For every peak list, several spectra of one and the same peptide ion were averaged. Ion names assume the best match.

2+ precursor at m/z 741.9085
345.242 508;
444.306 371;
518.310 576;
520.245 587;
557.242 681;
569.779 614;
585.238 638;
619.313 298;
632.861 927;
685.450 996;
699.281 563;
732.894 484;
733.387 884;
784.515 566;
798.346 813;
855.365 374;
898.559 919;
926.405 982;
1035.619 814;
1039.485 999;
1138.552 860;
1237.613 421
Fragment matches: 345.242 -> y3 +VVK, 444.306 -> y4 +V, 685.450 -> y7 +GAL, 784.515 -> y8 +V, 898.559 -> y9 +N, 1035.619 -> y10 +H, 518.310 -> y10++, 632.861 -> y12++ +TQ, 585.238 -> b5, 699.281 -> b6 +N, 798.346 -> b7 +V, 855.365 -> b8 +G, 926.405 -> b9 +A, 1039.485 -> b10 +L, 520.245 -> b10++, 1138.552 -> b11 +V, 569.779 -> b11++, 1237.613 -> b12 +V, 619.313 -> b12++, 557.242 -> a5, 732.894 -> parent-H2O++, 733.387 -> parent-NH3++
Candidate: SMTQHNVGALVVVK
Estimated probability: 0.99
Mods: none; Calculated monoisotopic mass: 1481.8024 Da; Share of listed intensity explained: 100%; Order taken from the database: S1-M2, T3-Q4, V13-K14

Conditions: The sample originates from Zea mays. Fragmentation | CID.